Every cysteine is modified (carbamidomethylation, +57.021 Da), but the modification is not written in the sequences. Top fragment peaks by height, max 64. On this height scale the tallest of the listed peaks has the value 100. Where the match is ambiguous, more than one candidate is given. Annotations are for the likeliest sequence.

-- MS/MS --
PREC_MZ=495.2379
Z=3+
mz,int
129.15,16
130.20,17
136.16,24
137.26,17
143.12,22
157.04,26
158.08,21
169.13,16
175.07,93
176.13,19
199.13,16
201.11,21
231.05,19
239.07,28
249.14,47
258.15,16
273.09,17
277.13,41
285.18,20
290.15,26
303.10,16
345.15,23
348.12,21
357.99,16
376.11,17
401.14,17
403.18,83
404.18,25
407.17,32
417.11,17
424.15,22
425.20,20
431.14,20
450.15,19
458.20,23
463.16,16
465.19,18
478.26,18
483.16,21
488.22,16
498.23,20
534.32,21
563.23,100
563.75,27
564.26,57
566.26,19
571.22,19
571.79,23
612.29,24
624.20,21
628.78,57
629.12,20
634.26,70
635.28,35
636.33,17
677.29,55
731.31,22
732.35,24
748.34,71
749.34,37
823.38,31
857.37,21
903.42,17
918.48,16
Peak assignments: 175.07 is y1, 249.14 is a2, 273.09 is y2-17, 277.13 is b2, 290.15 is y2, 403.18 is y3, 404.18 is y3 iso1, 424.15 is b3, 431.14 is y7(2+), 563.23 is y4, 566.26 is b5, 634.26 is y5, 635.28 is y5 iso1, 731.31 is y6-17, 748.34 is y6, 749.34 is y6 iso1, 903.42 is b9-18, 918.48 is y8
Assignment: FEFAAGLNACLDR
Probability correct: 0.99
Modified residues: only the fixed ones
Formula: C65H98N18O20S
Mass error: -0.5 ppm
Share of listed intensity explained: 42%
Backbone bonds with an ion: 10 of 12
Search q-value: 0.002
Measured neutral mass: 1482.692 Da
Order not shown by the fragments: F1-E2

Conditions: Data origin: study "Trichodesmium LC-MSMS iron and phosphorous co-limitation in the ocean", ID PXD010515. The biological material was derived from Trichodesmium erythraeum IMS101. Experimental condition: strain: IMS101. Protease: trypsin. For these measurements the instrument was Orbitrap Fusion. Low-resolution MS/MS; allow 0.5 m/z on fragment masses.